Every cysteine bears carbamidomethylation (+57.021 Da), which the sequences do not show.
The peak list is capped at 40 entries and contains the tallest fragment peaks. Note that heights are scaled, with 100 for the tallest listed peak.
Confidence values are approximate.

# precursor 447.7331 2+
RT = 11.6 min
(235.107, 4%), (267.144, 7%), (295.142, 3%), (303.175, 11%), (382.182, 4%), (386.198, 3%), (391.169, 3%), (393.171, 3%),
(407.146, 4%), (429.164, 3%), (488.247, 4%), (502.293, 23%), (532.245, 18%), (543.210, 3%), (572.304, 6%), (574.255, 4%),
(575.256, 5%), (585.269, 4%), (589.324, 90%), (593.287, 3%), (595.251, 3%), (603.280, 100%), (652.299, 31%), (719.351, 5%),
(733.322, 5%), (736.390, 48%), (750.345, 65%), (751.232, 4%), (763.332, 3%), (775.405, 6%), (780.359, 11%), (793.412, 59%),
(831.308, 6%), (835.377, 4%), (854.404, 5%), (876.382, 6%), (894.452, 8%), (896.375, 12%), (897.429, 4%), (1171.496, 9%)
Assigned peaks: 502.293 is y5, 589.324 is y6, 736.390 is y7, 793.412 is y8, 393.171 is b4, 775.405 is y8-H2O, 574.255 is b6-H2O, 894.452 is precursor, 235.107 is internal-FS, 386.198 is internal-SAQV
Putative peptide: TGFSAQVGK [near certain]
PTMs: none; Monoisotopic mass: 893.4607 Da; Matched intensity: 41%; Organism: Periconia digitata; Precursor neutral mass: 893.452 Da

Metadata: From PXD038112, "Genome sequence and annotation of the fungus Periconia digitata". Taxon: Periconia digitata. Recorded for this sample: strain: Y3 (CNCM I-4278); material: mycelium. The enzyme used for digestion was trypsin. The experiment used timsTOF Pro as its mass spectrometer.